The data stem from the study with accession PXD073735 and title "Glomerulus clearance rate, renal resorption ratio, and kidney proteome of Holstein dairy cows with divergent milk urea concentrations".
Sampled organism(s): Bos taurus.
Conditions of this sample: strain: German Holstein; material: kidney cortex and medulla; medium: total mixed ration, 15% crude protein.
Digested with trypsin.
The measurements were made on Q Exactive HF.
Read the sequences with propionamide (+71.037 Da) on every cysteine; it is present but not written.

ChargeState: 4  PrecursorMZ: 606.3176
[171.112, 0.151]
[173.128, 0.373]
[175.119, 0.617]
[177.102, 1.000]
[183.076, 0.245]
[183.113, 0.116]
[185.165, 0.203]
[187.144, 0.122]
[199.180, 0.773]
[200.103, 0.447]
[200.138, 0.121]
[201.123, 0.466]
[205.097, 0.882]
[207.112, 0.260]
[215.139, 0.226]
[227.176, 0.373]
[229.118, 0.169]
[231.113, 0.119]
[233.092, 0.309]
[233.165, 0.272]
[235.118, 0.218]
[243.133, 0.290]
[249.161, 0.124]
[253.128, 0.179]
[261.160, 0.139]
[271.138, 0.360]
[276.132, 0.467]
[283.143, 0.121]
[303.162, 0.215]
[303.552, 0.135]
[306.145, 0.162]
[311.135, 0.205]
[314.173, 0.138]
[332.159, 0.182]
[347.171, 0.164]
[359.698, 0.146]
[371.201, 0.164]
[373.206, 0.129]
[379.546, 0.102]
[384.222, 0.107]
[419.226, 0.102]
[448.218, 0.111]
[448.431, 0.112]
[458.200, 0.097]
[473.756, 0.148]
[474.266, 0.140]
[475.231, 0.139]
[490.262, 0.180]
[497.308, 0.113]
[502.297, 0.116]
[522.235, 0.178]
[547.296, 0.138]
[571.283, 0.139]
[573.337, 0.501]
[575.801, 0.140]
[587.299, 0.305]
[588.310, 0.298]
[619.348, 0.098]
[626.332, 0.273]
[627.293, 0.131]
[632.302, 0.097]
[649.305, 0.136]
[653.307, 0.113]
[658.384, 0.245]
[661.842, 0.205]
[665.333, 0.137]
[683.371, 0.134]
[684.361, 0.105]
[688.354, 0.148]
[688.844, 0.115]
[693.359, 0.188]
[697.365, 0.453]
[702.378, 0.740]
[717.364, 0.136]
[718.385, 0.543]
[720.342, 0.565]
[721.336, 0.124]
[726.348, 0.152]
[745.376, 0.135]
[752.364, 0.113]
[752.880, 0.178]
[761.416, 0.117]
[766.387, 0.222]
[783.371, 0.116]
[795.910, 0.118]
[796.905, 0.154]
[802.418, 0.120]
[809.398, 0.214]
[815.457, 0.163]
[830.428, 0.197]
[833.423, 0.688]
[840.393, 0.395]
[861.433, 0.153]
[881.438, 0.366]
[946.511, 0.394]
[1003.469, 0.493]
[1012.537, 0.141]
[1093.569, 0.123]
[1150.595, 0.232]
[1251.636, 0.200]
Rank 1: GFAAQLLEAQAATGFLLDPHSHK
Estimated confidence: confident
Next best: none close
Molecular formula: C110H168N30O32 | Calculated mass: 2421.2441 Da | Precursor mass error: -1.2 ppm | Matched intensity: 39% | Bonds covered: 17 of 22 | Protein: Epiplakin 1 (EPPK1, A0A3Q1LMV9) | Protein positions: 1923-1945 | Organism: Bos taurus | Measured neutral mass: 2421.241 Da | Peptide ends: one end was not made by the enzyme | Residues the ladder does not order: G1-F2, A9-Q10, P19-H20, S21-K23
Explained peaks:
371.20	y3+
303.16	y5++
720.34	y6+
833.42	y7+
946.51	y8+
473.76	y8++
1093.57	y9+
547.30	y9++
1150.60	y10+
575.80	y10++
1251.64	y11+
626.33	y11++
661.84	y12++
697.37	y13++
796.91	y15++
861.43	y16++
205.10	b2+
276.13	b3+
347.17	b4+
475.23	b5+
588.31	b6+
830.43	b8+
587.30	y5-H2O+
688.35	y13-H2O++
688.84	y13-NH3++
752.88	y14-NH3++
458.20	b5-NH3+
571.28	b6-NH3+
684.36	b7-NH3+
177.10	a2+
271.14	AAQ internal
306.15	TGF internal
384.22	AAQL internal
419.23	TGFL internal